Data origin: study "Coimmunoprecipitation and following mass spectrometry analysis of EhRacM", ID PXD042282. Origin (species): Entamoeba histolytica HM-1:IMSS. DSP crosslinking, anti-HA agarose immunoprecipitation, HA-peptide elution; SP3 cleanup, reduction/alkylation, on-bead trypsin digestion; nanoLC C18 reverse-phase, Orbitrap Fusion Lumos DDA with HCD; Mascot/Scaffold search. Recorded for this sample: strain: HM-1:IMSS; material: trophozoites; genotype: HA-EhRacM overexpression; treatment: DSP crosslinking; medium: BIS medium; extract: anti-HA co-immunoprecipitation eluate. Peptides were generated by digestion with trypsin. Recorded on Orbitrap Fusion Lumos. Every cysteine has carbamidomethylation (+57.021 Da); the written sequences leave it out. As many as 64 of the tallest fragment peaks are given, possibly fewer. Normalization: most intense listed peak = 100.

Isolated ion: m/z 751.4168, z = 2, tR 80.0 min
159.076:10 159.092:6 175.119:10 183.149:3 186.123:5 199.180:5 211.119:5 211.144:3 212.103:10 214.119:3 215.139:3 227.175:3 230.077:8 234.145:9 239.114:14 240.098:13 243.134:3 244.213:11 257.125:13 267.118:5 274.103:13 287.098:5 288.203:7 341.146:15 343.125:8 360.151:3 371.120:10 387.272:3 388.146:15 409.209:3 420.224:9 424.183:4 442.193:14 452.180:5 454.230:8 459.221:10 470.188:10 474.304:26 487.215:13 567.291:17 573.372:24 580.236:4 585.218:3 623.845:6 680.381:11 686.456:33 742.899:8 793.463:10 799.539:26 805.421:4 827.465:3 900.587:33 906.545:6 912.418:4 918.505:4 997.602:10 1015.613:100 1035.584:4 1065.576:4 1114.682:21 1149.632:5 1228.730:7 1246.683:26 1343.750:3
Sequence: TGDNVDTLLVSVIR
Probability correct: 99%
Not ruled out: none in contention
Modifications: none; Mass error: +2.8 ppm; Intensity explained: 61%; Bonds covered: 12 of 13; From protein: Rab family GTPase (EHI_128110, A0A8U0WQ17); Measured neutral mass: 1500.819 Da
Explained peaks: 159.076 b2 | 175.119 y1 | 186.123 internal-NV-CO | 199.180 internal-LL-CO | 214.119 internal-NV | 215.139 internal-TL | 227.175 internal-LL | 230.077 internal-DN | 274.103 b3 | 287.098 internal-GDN | 288.203 y2 | 360.151 a4 | 371.120 b4-NH3 | 387.272 y3 | 388.146 b4 | 459.221 a5 | 470.188 b5-NH3 | 474.304 y4 | 487.215 b5 | 573.372 y5 | 585.218 b6-NH3 | 686.456 y6 | 742.899 precursor-NH3++ | 799.539 y7 | 900.587 y8 | 997.602 y9-H2O | 1015.613 y9 | 1114.682 y10 | 1228.730 y11 | 1343.750 y12